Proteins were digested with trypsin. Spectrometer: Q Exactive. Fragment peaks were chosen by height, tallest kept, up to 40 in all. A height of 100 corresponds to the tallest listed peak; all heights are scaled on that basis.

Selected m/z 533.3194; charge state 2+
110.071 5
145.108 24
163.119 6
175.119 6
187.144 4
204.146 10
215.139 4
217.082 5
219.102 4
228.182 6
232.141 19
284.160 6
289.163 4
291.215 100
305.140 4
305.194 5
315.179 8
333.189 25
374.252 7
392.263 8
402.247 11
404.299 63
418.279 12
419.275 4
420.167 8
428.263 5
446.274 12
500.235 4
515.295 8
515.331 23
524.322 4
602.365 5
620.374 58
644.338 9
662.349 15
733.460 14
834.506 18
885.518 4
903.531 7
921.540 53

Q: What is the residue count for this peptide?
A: Residues: 7.

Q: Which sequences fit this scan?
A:
1) (+144.10)-STISEIK(+144.10) - 90%

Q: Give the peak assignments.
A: {"291.215": "y1", "404.299": "y2", "620.374": "y4", "733.460": "y5", "834.506": "y6", "232.141": "b1", "333.189": "b2", "446.274": "b3", "662.349": "b5", "515.331": "y3-H2O", "602.365": "y4-H2O", "315.179": "b2-H2O", "428.263": "b3-H2O", "515.295": "b4-H2O", "644.338": "b5-H2O", "204.146": "a1", "305.194": "a2", "418.279": "a3", "524.322": "precursor-H2O 2+", "187.144": "internal TI-CO", "215.139": "internal TI", "217.082": "internal SE", "145.108": "intact tag"}